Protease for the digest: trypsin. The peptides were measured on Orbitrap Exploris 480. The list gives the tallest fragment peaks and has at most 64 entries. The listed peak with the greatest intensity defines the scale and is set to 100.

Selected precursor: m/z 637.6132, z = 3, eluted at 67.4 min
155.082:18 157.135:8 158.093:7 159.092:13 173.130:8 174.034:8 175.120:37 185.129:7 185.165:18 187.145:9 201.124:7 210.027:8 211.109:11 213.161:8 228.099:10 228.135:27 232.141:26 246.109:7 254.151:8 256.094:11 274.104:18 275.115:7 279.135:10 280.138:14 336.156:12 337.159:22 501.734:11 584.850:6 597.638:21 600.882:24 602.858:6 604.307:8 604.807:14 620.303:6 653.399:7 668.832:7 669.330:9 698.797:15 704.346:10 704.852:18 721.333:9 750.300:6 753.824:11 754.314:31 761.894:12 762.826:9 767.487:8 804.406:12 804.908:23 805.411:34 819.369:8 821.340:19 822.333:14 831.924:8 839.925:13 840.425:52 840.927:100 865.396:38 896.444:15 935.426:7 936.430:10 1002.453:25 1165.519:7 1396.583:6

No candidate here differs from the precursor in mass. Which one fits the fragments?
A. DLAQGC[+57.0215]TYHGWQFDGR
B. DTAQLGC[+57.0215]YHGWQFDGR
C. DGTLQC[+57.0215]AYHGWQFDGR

Final answer: C, DGTLQC[+57.0215]AYHGWQFDGR. Compare the matched b and y ions: 6 for A, 6 for B and 11 for C.

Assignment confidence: confident
Ion assignments: y7 at 865.40; y1 at 175.12; y12-NH3^2+ at 754.31; y2 at 232.14; y8 at 1002.45; b3 at 274.10; y11^2+ at 698.80; Imm-W at 159.09; y8^2+ at 501.73; y12-H2O^2+ at 753.82; b3-H2O at 256.09; y12^2+ at 762.83; y13^2+ at 819.37; y1-NH3 at 158.09; a3 at 246.11; y9 at 1165.52; y11 at 1396.58